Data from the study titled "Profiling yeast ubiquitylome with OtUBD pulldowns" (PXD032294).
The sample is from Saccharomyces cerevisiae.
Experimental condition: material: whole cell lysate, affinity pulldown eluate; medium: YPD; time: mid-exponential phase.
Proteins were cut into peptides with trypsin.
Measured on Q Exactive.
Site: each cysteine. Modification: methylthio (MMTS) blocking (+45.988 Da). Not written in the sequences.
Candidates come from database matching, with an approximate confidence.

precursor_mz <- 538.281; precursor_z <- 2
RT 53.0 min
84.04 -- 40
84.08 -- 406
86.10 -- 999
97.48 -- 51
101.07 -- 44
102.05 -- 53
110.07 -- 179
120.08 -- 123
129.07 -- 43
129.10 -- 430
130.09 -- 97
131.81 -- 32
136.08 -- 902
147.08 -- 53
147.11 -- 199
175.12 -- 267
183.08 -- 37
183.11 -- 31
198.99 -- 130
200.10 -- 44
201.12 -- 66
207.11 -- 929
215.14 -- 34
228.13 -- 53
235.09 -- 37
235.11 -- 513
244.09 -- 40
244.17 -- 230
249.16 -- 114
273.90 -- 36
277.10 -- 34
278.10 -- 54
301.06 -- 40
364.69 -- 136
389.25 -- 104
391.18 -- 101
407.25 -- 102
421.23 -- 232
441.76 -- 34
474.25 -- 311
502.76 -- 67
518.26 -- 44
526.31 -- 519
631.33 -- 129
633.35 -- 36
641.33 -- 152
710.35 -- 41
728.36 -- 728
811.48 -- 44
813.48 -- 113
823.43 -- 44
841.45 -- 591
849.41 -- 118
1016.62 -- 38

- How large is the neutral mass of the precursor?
  First m/z − 1.00728, then × 2: 1074.547 Da.

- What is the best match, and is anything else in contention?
    AYLSDHTLR	99%

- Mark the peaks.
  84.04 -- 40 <none>
84.08 -- 406 <none>
86.10 -- 999 <imm. L/I>
97.48 -- 51 <none>
101.07 -- 44 <none>
102.05 -- 53 <none>
110.07 -- 179 <imm. H>
120.08 -- 123 <none>
129.07 -- 43 <none>
129.10 -- 430 <none>
130.09 -- 97 <none>
131.81 -- 32 <none>
136.08 -- 902 <imm. Y>
147.08 -- 53 <none>
147.11 -- 199 <none>
175.12 -- 267 <y1+>
183.08 -- 37 <none>
183.11 -- 31 <int LS-H2O>
198.99 -- 130 <none>
200.10 -- 44 <none>
201.12 -- 66 <int LS>
207.11 -- 929 <a2+>
215.14 -- 34 <int TL>
228.13 -- 53 <none>
235.09 -- 37 <none>
235.11 -- 513 <b2+>
244.09 -- 40 <none>
244.17 -- 230 <none>
249.16 -- 114 <none>
273.90 -- 36 <none>
277.10 -- 34 <none>
278.10 -- 54 <none>
301.06 -- 40 <none>
364.69 -- 136 <y6++>
389.25 -- 104 <y3+>
391.18 -- 101 <none>
407.25 -- 102 <none>
421.23 -- 232 <y7++>
441.76 -- 34 <none>
474.25 -- 311 <none>
502.76 -- 67 <y8++>
518.26 -- 44 <none>
526.31 -- 519 <y4+>
631.33 -- 129 <none>
633.35 -- 36 <none>
641.33 -- 152 <y5+>
710.35 -- 41 <y6-H2O+>
728.36 -- 728 <y6+>
811.48 -- 44 <none>
813.48 -- 113 <none>
823.43 -- 44 <none>
841.45 -- 591 <y7+>
849.41 -- 118 <none>
1016.62 -- 38 <none>

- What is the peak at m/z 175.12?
  The peak at m/z 175.12 is y1+: the last residue (R), charge 1+.

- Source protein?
  tRNA (guanosine(18)-2'-O)-methyltransferase (TRM3, Q07527), residues 1149 to 1157.

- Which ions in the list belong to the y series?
  y1, y3, y4, y5, y6, y7 and y8.

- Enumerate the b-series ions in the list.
  b2.